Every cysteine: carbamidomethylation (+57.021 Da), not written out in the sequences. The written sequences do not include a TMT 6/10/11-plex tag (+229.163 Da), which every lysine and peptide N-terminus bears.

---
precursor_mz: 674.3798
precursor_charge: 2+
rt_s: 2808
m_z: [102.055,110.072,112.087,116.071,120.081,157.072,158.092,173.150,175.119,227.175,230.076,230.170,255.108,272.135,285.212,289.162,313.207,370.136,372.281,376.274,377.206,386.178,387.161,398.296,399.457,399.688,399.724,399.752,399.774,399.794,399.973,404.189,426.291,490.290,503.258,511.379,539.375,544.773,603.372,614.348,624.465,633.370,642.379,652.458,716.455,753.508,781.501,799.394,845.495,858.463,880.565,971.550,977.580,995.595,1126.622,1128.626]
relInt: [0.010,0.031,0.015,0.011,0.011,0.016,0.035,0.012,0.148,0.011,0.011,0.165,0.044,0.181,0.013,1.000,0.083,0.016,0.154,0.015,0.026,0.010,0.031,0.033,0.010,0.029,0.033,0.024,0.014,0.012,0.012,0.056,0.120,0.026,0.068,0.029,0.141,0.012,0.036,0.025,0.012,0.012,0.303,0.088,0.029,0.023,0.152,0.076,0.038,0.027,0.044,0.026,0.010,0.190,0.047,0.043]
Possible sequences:
1) M(ox)ILLEVN(deam)NR 0.99
Modified residues: oxidation on M1 and deamidation on N7 | Chemical formula: C55[13C]4H103N14[15N]O18S | Precursor mass error: +1.5 ppm | Matched intensity: 78% | Bond coverage: 8 of 8 | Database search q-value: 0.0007 | Neutral mass: 1346.745 Da | Order not shown by the fragments: none
Matched peaks: 102.055 [imm. E], 112.087 [imm. R-17], 158.092 [y1-17], 175.119 [y1], 227.175 [IL internal], 230.076 [N(deam)N internal], 230.170 [cleaved tag], 272.135 [y2-17], 289.162 [y2], 377.206 [b1], 386.178 [y3-18], 387.161 [y3-17], 404.189 [y3], 426.291 [b2-64], 490.290 [b2], 503.258 [y4], 539.375 [b3-64], 603.372 [b3], 642.379 [parent-64^2], 652.458 [b4-64], 716.455 [b4], 781.501 [b5-64], 845.495 [b5], 858.463 [y7], 880.565 [b6-64], 971.550 [y8], 995.595 [b7-64]

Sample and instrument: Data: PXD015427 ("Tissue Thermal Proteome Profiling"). Sample origin: Rattus norvegicus. The proteins underwent trypsin digestion. Mass spectrometer Q Exactive, fragmentation HCD.